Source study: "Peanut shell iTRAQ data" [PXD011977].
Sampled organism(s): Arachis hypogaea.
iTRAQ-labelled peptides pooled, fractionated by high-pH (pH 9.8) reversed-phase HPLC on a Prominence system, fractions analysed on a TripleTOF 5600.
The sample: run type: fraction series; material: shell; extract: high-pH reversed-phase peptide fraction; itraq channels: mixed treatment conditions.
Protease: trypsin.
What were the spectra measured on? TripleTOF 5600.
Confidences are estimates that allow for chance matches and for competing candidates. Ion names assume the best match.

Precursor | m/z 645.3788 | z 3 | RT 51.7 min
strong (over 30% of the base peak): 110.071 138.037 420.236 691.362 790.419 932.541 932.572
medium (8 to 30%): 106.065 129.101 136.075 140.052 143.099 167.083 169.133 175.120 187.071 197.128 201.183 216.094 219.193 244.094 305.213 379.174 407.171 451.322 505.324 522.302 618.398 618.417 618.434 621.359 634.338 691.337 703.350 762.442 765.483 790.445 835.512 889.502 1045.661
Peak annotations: 175.12 is y1 +R, 522.30 is y4 +YLA, 835.51 is y7 +TLV, 932.57 is y8 +P, 1045.66 is y9 +L, 420.24 is b1 +(itraq8)-D, 634.34 is b3 +VD, 691.36 is b4 +G, 790.42 is b5 +V, 889.50 is b6 +V, 136.08 is Imm-Y, 305.21 is cleaved tag
Proposed sequence: (itraq8)-DVDGVVLPTLVYLAR
Reliability: almost certain
Mods: an iTRAQ 8-plex tag on the N-terminus; Elemental formula: C82[13C]7H148N21[15N]O25; Calculated monoisotopic mass: 1933.1191 Da; Error: -2.3 ppm; Share of listed intensity explained: 43%; Species: Arachis hypogaea; Neutral mass: 1933.115 Da; Order taken from the database: V2-D3, T9-V11, Y12-A14